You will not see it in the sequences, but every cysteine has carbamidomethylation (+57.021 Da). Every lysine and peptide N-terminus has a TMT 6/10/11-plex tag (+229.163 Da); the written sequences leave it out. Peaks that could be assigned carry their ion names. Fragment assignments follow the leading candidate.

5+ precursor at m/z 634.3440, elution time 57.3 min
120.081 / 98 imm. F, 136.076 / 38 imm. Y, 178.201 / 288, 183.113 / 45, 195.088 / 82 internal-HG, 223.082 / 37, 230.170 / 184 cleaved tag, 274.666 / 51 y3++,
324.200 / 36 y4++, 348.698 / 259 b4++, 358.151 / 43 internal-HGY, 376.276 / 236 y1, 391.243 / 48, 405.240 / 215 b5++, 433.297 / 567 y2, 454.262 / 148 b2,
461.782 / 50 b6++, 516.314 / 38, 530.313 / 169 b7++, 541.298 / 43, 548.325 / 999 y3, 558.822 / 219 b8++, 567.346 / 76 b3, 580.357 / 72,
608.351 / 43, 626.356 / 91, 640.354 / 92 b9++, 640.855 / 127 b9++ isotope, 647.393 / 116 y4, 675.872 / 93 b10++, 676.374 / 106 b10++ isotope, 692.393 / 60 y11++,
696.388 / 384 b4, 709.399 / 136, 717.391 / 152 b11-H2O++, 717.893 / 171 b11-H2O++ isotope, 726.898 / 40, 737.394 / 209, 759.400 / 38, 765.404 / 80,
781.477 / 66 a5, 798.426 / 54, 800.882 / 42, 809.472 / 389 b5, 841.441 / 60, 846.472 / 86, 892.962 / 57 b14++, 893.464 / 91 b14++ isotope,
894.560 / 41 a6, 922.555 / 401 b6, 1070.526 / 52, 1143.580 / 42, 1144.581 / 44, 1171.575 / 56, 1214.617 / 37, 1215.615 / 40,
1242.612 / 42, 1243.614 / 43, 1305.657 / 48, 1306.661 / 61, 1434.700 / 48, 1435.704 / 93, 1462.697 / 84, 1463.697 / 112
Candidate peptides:
  SHIEIIHGYATFADGPRPTVEVN[+0.9840]GK: 0.99
Modifications: deamidation on N23; Formula: C137[13C]8H225N35[15N]2O42; Calculated monoisotopic mass: 3166.6817 Da; Mass error: +0.6 ppm; Explained intensity: 72%; Bond coverage: 14 of 24; Protein match: Glutathione reductase, mitochondrial (Gsr, P47791); Location: 143-167; Order not shown by the fragments: S1-H2, T11-D14, G15-E21

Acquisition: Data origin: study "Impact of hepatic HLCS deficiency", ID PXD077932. Sampled organism(s): Mus musculus. Protease used: trypsin. Fragment spectra were generated by HCD and measured on Orbitrap Fusion Lumos.